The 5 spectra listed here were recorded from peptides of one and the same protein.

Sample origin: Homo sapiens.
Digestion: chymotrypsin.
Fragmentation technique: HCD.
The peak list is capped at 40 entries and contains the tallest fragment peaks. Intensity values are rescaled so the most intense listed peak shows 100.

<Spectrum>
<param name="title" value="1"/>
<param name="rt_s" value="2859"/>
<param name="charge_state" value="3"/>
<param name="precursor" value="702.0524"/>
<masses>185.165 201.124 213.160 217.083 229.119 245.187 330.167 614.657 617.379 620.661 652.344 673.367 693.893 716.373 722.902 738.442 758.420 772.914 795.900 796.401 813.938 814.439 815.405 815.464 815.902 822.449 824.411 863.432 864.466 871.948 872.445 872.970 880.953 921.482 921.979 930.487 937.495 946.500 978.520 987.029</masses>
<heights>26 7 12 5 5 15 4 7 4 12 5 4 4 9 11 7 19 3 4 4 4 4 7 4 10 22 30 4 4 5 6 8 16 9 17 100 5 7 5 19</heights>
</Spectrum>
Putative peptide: VLGPIHKNQKDDVAQTDLL
Probability: 99%
Fragment ions: a2 185.165, internal DL-CO 201.124, b2 213.160, internal TD 217.083, internal DL 229.119, y2 245.187, internal TDL 330.167, b6 617.379, b12++ 673.367, b13++ 722.902, b14++ 758.420, b15-NH3++ 813.938, b15-NH3++ M+1 814.439, b15++ 822.449, b16-NH3++ 864.466, b16++ 872.970, b17-H2O++ 921.482, b17-NH3++ 921.979, b17++ 930.487, y17-H2O++ 937.495, y17++ 946.500, b18-NH3++ 978.520, b18++ 987.029

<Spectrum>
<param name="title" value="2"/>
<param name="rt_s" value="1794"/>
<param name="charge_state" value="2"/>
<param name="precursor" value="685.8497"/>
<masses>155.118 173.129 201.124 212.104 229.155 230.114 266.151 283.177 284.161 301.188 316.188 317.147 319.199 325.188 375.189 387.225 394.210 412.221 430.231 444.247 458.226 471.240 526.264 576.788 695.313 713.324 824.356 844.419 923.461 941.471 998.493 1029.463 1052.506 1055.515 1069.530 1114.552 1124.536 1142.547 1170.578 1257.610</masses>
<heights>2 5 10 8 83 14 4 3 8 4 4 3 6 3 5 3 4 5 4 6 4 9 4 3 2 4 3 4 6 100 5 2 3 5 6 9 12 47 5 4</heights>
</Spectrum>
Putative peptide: LSTQPGREEGSPL
Probability: 99%
Fragment ions: a2 173.129, b2 201.124, internal TQ-H2O 212.104, y2 229.155, internal TQ 230.114, b3-H2O 284.161, y3 316.188, internal STQ 317.147, b4-H2O 412.221, b4 430.231, y9++ 471.240, y10-H2O++ 526.264, y11-H2O++ 576.788, y8 844.419, y9-H2O 923.461, y9 941.471, b9 998.493, y10-NH3 1052.506, b10 1055.515, y10 1069.530, a11 1114.552, b11-H2O 1124.536, b11 1142.547, y11 1170.578, y12 1257.610

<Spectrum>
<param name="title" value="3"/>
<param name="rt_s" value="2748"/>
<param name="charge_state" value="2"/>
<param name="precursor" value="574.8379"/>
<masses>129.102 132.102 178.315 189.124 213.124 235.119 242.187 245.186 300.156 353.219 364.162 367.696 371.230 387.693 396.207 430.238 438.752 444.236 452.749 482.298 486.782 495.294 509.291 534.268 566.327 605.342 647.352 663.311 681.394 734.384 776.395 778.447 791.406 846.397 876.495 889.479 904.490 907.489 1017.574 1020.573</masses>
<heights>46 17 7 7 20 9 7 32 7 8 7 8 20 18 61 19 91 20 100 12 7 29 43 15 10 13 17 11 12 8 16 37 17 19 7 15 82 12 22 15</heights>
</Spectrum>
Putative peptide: KLEPHEGLLL
Probability: 99%
Fragment ions: y1 132.102, internal PH 235.119, b2 242.187, y2 245.186, internal EGL 300.156, b3-H2O 353.219, internal EPH 364.162, b6++ 367.696, b3 371.230, b7-NH3++ 387.693, b7++ 396.207, b8-NH3++ 444.236, b8++ 452.749, b9++ 509.291, internal PHEGL 534.268, prec-NH3++ 566.327, b5 605.342, internal PHEGLL 647.352, y6 681.394, b6 734.384, y7 778.447, b7 791.406, a8 876.495, y8-H2O 889.479, b8 904.490, y8 907.489, b9 1017.574, y9 1020.573

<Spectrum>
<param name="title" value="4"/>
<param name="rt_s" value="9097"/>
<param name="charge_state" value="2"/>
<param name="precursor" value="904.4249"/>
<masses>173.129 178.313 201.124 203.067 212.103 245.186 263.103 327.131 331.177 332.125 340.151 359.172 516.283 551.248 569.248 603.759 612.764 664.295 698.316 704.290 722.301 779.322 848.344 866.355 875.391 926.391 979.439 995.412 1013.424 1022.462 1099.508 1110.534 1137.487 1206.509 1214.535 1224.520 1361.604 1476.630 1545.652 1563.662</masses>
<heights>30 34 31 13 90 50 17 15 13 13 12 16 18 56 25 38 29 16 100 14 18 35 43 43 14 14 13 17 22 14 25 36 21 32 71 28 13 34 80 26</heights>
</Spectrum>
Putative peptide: (-17.03)-QIDPNFGSKEDFDSLL
Probability: 99%
Fragment ions: internal SL-CO 173.129, internal SL 201.124, internal DS 203.067, internal PN 212.103, y2 245.186, internal DF 263.103, internal DPN 327.131, b3 340.151, internal PNF 359.172, b5 551.248, b6 698.316, b10 1099.508, y10 1110.534, b11 1214.535, b12 1361.604, b13 1476.630, b14-H2O 1545.652, b14 1563.662

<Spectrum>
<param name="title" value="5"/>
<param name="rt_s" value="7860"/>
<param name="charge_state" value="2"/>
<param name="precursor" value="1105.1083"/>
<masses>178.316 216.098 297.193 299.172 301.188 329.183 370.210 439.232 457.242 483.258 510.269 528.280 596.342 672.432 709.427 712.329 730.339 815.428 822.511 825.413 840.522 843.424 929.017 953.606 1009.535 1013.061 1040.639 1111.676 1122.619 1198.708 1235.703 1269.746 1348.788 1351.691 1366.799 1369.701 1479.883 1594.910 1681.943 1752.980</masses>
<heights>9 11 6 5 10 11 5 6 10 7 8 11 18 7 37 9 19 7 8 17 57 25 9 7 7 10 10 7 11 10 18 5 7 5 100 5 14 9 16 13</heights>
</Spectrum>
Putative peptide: SAGLQASDLPASASLPAKADLLL
Probability: 99%
Fragment ions: b3 216.098, internal PAK 297.193, internal GLQ 299.172, a4 301.188, b4 329.183, internal AGLQ 370.210, b5-H2O 439.232, b5 457.242, internal PAKAD 483.258, b6-H2O 510.269, b6 528.280, internal PAKADL 596.342, y6 672.432, b8-H2O 712.329, b8 730.339, a9 815.428, y8-H2O 822.511, b9-H2O 825.413, y8 840.522, b9 843.424, y9 953.606, y10 1040.639, y11 1111.676, y12 1198.708, y13 1269.746, y14-H2O 1348.788, b15-H2O 1351.691, y14 1366.799, b15 1369.701, y15 1479.883, y16 1594.910, y17 1681.943, y18 1752.980

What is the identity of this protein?
Amino acid transporter heavy chain SLC3A2 (SLC3A2, P08195).

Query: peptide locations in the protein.
VLGPIHKNQKDDVAQTDLL (260-278), QIDPNFGSKEDFDSLL (279-294), SAGLQASDLPASASLPAKADLLL (575-597), LSTQPGREEGSPL (597-609), KLEPHEGLLL (615-624).

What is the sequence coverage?
80 of 630 residues; coverage 13%.